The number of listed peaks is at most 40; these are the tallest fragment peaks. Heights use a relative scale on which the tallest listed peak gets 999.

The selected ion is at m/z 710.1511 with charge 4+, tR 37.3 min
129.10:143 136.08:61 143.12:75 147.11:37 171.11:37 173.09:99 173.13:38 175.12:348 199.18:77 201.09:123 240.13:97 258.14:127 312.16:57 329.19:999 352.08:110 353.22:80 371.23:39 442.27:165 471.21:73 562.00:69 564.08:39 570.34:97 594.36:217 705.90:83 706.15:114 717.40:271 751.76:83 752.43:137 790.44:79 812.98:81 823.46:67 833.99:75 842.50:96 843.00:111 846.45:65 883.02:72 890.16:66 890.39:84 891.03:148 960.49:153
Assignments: 175.12 -> y1+ +R, 842.50 -> y16++, 562.00 -> y16+++, 891.03 -> y17++ +P, 594.36 -> y17+++, 751.76 -> y21+++, 171.11 -> b2+ +GL, 258.14 -> b3+ +S, 371.23 -> b4+ +L, 833.99 -> y16-NH3++, 240.13 -> b3-H2O+, 353.22 -> b4-H2O+, 143.12 -> a2+, 705.90 -> prec-NH3++++, 329.19 -> int(TAR), 706.15 -> prec-NH3++++ iso1, 843.00 -> y16++ iso1
Suggested sequence: GLSLVDKENTPPALSGTRVLASKTARR (confidence 90%)
Modifications: none; Chemical formula: C121H213N39O39; Theoretical neutral mass: 2836.5883 Da; Bond coverage: 7 of 26; Precursor neutral mass: 2836.575 Da; Residues whose order the peaks leave open: G1-L2, V5-D6, K7-T10, P12-R26

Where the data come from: The sample analysed here came from Homo sapiens. Digestion was done with trypsin. Which fragmentation method? HCD.